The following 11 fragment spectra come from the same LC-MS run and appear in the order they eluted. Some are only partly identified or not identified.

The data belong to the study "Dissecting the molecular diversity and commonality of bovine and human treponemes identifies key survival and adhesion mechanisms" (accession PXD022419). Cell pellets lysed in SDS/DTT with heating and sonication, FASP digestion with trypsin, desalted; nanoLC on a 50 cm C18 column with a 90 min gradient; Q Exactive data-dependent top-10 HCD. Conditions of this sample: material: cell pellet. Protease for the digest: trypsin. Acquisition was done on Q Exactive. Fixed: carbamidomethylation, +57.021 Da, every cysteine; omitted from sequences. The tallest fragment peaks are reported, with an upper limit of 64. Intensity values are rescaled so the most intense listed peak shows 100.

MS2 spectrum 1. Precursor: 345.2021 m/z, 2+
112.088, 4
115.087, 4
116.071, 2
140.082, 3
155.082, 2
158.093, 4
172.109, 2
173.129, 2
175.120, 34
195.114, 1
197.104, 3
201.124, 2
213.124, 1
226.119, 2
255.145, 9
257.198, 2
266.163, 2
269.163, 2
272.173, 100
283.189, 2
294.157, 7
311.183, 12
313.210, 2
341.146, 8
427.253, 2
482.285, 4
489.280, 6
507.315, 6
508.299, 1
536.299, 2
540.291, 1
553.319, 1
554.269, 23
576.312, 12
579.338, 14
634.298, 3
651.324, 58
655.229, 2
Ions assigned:
175.120 → y1
489.280 → y5
576.312 → y6
201.124 → b2
158.093 → y1-NH3
173.129 → a2
112.088 → imm. R-NH3
Proposed peptide: ISSGGLR (90%)
Precursor mass error: +4.1 ppm
Intensity explained: 19%
Order taken from the database: S3-L6

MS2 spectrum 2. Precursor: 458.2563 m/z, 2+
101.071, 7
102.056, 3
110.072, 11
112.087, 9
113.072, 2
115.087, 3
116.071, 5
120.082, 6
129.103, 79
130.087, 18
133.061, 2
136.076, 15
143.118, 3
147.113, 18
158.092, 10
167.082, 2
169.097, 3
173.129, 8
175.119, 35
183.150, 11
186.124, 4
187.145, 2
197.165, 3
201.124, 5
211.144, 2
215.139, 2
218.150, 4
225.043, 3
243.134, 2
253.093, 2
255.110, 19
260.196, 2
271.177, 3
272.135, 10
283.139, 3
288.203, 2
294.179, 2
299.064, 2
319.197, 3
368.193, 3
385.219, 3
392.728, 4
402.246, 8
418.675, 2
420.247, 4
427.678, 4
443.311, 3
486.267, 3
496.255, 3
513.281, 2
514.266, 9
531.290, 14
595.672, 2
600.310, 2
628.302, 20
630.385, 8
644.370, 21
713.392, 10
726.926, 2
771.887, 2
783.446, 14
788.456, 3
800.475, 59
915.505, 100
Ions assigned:
175.119 → y1
288.203 → y2
402.246 → y3
531.290 → y4
644.370 → y5
800.475 → y6
272.135 → b2
385.219 → b3
514.266 → b4
628.302 → b5
158.092 → y1-NH3
271.177 → y2-NH3
513.281 → y4-H2O
783.446 → y6-NH3
255.110 → b2-NH3
368.193 → b3-NH3
496.255 → b4-H2O
486.267 → a4
600.310 → a5
915.505 → precursor
102.056 → imm. E
112.087 → imm. R-NH3
Proposed peptide: DRLENLR (99%)
Precursor mass error: +5.1 ppm
Intensity explained: 56%
Order taken from the database: none

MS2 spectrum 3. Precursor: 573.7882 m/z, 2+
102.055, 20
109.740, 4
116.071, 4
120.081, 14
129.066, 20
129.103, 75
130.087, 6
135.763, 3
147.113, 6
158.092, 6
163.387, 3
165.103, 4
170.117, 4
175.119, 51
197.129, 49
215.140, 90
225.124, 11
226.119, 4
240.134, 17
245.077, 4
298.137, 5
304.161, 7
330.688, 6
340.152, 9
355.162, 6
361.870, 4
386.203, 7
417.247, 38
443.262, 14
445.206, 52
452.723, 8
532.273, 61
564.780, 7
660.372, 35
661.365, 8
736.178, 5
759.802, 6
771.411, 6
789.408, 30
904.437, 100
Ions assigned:
175.119 → y1
304.161 → y2
417.247 → y3
532.273 → y4
660.372 → y5
330.688 → y5 2+
789.408 → y6
904.437 → y7
452.723 → y7 2+
158.092 → y1-NH3
386.203 → y6-H2O 2+
225.124 → b2-H2O
340.152 → b3-H2O
102.055 → a1
215.140 → a2
564.780 → precursor-H2O 2+
245.077 → int. DE
Proposed peptide: EIDEKDIER (99%)
Precursor mass error: +4.7 ppm
Intensity explained: 61%
Order taken from the database: E1-I2

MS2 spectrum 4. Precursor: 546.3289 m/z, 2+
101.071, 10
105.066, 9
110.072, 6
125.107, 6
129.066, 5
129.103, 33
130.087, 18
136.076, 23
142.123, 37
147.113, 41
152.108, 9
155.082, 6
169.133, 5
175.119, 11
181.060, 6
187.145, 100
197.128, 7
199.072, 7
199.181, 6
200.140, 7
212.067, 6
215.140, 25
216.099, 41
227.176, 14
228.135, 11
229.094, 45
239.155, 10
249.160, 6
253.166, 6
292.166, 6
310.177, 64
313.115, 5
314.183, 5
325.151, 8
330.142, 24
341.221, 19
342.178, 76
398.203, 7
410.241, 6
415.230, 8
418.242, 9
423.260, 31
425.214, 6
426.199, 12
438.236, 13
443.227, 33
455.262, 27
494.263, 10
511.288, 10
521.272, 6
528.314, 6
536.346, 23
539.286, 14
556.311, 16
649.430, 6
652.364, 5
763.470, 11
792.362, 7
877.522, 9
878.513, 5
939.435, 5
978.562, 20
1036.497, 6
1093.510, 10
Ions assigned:
147.113 → y1
310.177 → y2
423.260 → y3
536.346 → y4
649.430 → y5
763.470 → y6
877.522 → y7
978.562 → y8
215.140 → b2
443.227 → b4
556.311 → b5
129.103 → y1-H2O
130.087 → y1-NH3
292.166 → y2-H2O
197.128 → b2-H2O
425.214 → b4-H2O
426.199 → b4-NH3
539.286 → b5-NH3
652.364 → b6-NH3
187.145 → a2
415.230 → a4
528.314 → a5
199.181 → int. LL-CO
200.140 → int. NL-CO
216.099 → int. TN
227.176 → int. LL
228.135 → int. NL
229.094 → int. NN
330.142 → int. TNN
341.221 → int. NLL
342.178 → int. NNL
455.262 → int. NNLL
136.076 → imm. Y
Proposed peptide: ITNNLLIYK (99%)
Precursor mass error: +4.2 ppm
Intensity explained: 75%
Order taken from the database: none
Probable second peptide in the scan: TLSQLGPFMQDKDR, 3+, precursor 545.95. Ions: y1 175.119, y3 418.242, y7 939.435, y8 1036.497, y9 1093.510

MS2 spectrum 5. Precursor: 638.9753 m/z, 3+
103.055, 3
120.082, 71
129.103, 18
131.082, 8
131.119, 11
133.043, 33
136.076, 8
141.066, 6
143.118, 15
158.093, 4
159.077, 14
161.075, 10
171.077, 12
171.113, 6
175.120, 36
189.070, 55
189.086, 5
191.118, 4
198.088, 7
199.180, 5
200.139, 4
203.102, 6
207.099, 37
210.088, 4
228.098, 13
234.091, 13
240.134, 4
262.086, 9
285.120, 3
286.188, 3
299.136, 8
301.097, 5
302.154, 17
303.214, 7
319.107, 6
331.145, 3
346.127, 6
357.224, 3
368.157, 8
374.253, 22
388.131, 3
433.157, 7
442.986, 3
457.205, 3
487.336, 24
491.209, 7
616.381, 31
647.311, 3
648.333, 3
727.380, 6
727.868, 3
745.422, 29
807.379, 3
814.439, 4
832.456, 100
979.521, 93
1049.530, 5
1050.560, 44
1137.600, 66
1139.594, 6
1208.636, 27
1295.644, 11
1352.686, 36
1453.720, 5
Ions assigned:
175.120 → y1
303.214 → y2
374.253 → y3
487.336 → y4
616.381 → y5
745.422 → y6
832.456 → y7
979.521 → y8
1050.560 → y9
1137.600 → y10
1208.636 → y11
1295.644 → y12
648.333 → y12 2+
1352.686 → y13
1453.720 → y14
727.380 → y14 2+
807.379 → y15 2+
189.070 → b2
302.154 → b3
158.093 → y1-NH3
286.188 → y2-NH3
357.224 → y3-NH3
814.439 → y7-H2O
161.075 → a2
131.082 → int. TG-CO
141.066 → int. TG-H2O
143.118 → int. GL-CO
159.077 → int. TG
171.113 → int. GL
200.139 → int. AK
234.091 → int. CT-CO
262.086 → int. CT
301.097 → int. CTG-H2O
319.107 → int. CTG
331.145 → int. GLC
346.127 → int. SEE
120.082 → imm. F
133.043 → imm. C(cam)
Proposed peptide: MGLCTGSASAFSEELAKR (99%)
Precursor mass error: +3.4 ppm
Intensity explained: 81%
Order taken from the database: M1-G2

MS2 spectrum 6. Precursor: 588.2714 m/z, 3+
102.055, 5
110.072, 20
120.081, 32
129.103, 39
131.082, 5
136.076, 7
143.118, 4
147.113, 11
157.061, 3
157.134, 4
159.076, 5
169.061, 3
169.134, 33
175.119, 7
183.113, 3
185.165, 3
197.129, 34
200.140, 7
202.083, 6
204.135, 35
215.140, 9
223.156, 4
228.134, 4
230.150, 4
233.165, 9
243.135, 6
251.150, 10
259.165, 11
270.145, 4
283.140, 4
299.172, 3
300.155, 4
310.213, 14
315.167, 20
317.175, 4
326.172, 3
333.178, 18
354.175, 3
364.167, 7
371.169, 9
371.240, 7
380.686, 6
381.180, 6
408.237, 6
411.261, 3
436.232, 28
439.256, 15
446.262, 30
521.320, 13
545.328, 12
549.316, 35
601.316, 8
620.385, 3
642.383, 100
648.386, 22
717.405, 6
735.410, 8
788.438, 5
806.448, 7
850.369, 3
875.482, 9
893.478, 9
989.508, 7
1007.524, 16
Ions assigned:
147.113 → y1
204.135 → y2
364.167 → y3
129.103 → y1-H2O
233.165 → a2
102.055 → imm. E
120.081 → imm. F
Proposed peptide: IFGTTKEWECFCGK (60%); else something else (40%)
Probable second peptide in the scan: GQIHIVSASNIPVLEGK, 3+, precursor 588.00. Ions: b3 299.172, y3 333.178, b4 436.232, y4 446.262, y5 545.328, b5 549.316, y6 642.383, b6 648.386, b7 735.410, b8 806.448, b9 893.478, b10 1007.524

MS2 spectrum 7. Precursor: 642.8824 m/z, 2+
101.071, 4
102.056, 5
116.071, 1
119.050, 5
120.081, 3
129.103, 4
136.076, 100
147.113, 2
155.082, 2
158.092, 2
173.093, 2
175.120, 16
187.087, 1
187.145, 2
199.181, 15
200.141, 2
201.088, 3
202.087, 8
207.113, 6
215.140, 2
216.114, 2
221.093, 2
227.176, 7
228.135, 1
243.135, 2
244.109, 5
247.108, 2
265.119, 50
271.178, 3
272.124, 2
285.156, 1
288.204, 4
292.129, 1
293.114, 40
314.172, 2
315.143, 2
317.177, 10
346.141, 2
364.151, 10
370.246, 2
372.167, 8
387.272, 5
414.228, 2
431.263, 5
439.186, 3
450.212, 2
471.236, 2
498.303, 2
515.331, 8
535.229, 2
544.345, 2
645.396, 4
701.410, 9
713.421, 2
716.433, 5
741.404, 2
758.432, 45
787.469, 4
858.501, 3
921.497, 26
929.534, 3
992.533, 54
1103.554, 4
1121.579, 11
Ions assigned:
147.113 → y1
431.263 → y4
544.345 → y5
645.396 → y6
716.433 → y7
787.469 → y8
858.501 → y9
929.534 → y10
227.176 → b2
129.103 → y1-H2O
199.181 → a2
102.056 → imm. E
Proposed peptide: LLEAAAATLGNLK (90%)
Precursor mass error: +4.2 ppm
Intensity explained: 11%
Order taken from the database: G10-L12
Probable second peptide in the scan: YEAYGWQVLR, 2+, precursor 642.83. Ions: y1 175.120, y2 288.204, b2 293.114, b3 364.151, y3 387.272, y4 515.331, y5 701.410, y6 758.432, y7 921.497, y8 992.533, y9 1121.579

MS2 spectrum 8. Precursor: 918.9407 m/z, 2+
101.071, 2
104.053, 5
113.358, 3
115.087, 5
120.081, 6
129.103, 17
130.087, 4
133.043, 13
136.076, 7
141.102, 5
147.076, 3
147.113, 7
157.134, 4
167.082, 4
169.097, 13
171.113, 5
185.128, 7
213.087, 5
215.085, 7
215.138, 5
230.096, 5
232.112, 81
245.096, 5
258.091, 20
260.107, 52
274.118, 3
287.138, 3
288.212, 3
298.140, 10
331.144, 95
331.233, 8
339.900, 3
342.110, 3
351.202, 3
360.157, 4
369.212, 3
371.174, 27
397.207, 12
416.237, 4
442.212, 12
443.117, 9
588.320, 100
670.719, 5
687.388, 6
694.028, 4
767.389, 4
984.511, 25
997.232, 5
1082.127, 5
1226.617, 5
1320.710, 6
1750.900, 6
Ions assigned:
147.113 → y1
331.233 → y3
588.320 → y5
687.388 → y6
984.511 → y9
260.107 → b2
331.144 → b3
129.103 → y1-H2O
130.087 → y1-NH3
133.043 → a1
232.112 → a2
141.102 → int. PA-CO
157.134 → int. AL-CO
169.097 → int. PA
171.113 → int. VA
185.128 → int. AL
230.096 → int. PC-CO
258.091 → int. PC
298.140 → int. PAE
360.157 → int. LMD
371.174 → int. PCL
397.207 → int. PAEV
442.212 → int. PCLA
104.053 → imm. M
136.076 → imm. Y
Proposed peptide: CVALMDYPAEVPCLAK (90%)
Precursor mass error: +2.6 ppm
Intensity explained: 82%
Order taken from the database: C1-V2, L4-Y7, P8-E10, P12-C13, L14-A15

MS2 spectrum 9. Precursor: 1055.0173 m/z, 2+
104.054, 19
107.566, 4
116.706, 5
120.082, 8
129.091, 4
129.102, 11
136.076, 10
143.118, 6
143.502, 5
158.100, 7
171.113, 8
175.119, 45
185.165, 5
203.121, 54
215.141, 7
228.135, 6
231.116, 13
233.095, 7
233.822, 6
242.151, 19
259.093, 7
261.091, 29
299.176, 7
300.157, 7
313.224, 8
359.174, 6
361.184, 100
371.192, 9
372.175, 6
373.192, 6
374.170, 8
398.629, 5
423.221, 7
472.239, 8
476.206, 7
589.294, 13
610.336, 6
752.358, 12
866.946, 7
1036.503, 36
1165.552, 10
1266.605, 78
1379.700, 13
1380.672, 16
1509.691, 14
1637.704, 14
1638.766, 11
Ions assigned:
175.119 → y1
361.184 → y3
476.206 → y4
589.294 → y5
752.358 → y6
1036.503 → y9
1165.552 → y10
1266.605 → y11
231.116 → b2
359.174 → b4
203.121 → a2
143.118 → int. VA-CO
171.113 → int. VA
215.141 → int. IT
228.135 → int. NL
242.151 → int. AGL
259.093 → int. EE
300.157 → int. GLE
371.192 → int. AGLE
372.175 → int. LEE
104.054 → imm. M
136.076 → imm. Y
Proposed peptide: MVAGLEEITEGNLYIDGER (99%)
Precursor mass error: +5.0 ppm
Intensity explained: 68%
Order taken from the database: M1-V2, A3-G4, L5-I8, G11-L13, G17-E18

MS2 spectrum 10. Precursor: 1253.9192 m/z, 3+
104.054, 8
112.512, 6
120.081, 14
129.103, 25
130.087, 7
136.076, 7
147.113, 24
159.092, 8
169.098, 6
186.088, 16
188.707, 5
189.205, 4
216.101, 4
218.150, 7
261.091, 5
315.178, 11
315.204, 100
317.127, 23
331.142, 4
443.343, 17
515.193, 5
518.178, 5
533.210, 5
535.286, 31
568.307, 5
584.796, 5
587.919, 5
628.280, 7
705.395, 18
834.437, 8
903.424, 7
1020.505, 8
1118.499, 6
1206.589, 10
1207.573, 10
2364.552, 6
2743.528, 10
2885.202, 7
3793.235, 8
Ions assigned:
147.113 → y1
218.150 → y2
315.204 → y3
535.286 → y5
705.395 → y7
834.437 → y8
1020.505 → y9
1206.589 → y10
186.088 → b2
317.127 → b3
533.210 → b5
903.424 → b8
1118.499 → b10
129.103 → y1-H2O
130.087 → y1-NH3
515.193 → b5-H2O
628.280 → b6-H2O
169.098 → int. PA
261.091 → int. ME
331.142 → int. CGL
104.054 → imm. M
120.081 → imm. F
136.076 → imm. Y
159.092 → imm. W
Proposed peptide: NAMESIKENTIFTNCGLTEDGDIWWEGIGYPAK (90%)
Precursor mass error: +3.3 ppm
Intensity explained: 77%
Order taken from the database: N1-A2, E4-S5, I6-E8, N9-T10, I11-I23, G27-I28, G29-Y30

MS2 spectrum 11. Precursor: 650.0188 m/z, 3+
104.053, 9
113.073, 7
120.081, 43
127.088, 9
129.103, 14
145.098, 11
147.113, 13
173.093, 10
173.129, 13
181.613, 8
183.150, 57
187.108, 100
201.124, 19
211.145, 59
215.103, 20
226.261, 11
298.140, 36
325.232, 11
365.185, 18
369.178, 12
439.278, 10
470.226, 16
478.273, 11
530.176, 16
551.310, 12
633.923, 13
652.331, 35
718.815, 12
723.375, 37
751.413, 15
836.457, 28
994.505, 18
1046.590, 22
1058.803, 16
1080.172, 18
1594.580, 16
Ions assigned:
147.113 → y1
365.185 → y3
478.273 → y4
652.331 → y6
723.375 → y7
836.457 → y8
1046.590 → y10
215.103 → b2
129.103 → y1-H2O
298.140 → b3-H2O
369.178 → b4-H2O
470.226 → b5-H2O
187.108 → a2
145.098 → int. TA-CO
173.093 → int. TA
173.129 → int. VT-CO
183.150 → int. IP-CO
201.124 → int. VT
211.145 → int. IP
104.053 → imm. M
Proposed peptide: DVTATVDSIPLIASSIMSK (90%)
Precursor mass error: +5.7 ppm
Intensity explained: 70%
Order taken from the database: D1-V2, T3-I9, P10-L11, M17-S18